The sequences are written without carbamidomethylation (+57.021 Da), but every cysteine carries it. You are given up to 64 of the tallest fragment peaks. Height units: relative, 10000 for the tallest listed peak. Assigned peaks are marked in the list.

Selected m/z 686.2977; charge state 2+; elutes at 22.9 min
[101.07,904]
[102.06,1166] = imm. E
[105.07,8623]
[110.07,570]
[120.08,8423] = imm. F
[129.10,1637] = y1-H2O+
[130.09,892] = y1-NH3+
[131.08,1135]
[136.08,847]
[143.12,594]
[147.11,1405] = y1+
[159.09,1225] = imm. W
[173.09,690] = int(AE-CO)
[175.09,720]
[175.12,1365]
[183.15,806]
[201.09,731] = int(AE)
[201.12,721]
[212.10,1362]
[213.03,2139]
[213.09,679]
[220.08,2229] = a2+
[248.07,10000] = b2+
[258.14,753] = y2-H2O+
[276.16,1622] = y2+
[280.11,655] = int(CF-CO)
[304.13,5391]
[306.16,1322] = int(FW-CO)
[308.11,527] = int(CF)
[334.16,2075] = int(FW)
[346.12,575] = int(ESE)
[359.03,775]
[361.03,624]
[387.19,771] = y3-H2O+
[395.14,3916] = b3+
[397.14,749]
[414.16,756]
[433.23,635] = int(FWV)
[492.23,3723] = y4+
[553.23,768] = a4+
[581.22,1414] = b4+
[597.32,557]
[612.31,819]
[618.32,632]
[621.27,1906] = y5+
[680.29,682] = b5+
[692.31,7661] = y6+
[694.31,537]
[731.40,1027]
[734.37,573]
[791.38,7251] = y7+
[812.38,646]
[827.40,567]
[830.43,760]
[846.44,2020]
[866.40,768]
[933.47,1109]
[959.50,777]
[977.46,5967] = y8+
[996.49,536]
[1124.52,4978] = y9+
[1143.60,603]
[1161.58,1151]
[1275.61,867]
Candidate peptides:
  SCFWVAESEEK (99%)
Calculated mass: 1370.5813 Da
Share of listed intensity explained: 64%
Backbone bonds with an ion: 8 of 10
Order not fixed by the main ion series: S1-C2, S8-E9

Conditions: The origin of the sample is Homo sapiens. Recorded for this sample: run type: fraction series; strain: Hep3B; material: cells; health: hepatocellular carcinoma; method: Q Exactive, data-dependent LC-MS/MS; fraction: fraction 23. Fragmentation technique: HCD.